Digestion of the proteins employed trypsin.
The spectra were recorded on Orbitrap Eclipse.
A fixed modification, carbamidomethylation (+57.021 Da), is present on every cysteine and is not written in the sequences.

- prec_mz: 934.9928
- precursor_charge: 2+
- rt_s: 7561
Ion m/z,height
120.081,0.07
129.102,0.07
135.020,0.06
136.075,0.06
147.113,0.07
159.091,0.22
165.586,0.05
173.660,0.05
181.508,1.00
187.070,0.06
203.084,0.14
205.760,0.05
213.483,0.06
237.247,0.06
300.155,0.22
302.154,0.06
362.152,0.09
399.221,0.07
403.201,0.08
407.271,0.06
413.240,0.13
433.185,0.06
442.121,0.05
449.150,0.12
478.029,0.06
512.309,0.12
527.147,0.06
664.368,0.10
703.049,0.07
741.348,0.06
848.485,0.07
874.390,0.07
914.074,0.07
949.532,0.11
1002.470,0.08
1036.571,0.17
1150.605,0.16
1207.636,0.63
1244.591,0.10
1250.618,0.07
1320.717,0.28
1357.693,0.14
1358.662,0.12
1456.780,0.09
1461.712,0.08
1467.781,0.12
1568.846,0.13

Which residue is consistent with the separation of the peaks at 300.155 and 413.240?
Observed 113.085, residue mass 113.084, matched to leucine or isoleucine (L/I).

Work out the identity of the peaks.
Imm-W: 159.091
b2: 187.070
b3: 300.155
b4: 413.240
b5: 512.309
y6: 874.390
y7: 1002.470
y9: 1244.591
y10: 1357.693

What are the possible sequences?
GEILVIIEKPEEQWW, probability 99%

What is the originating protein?
Crk-like protein (CRKL, P46109), residues 147 to 161.

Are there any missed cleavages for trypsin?
There are none.

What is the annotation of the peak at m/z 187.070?
What appears at m/z 187.070 is b2, namely the first 2 residues (GE), charge 1+.

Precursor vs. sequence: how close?
That is an error of -0.5 ppm, since the calculated m/z is 934.9933.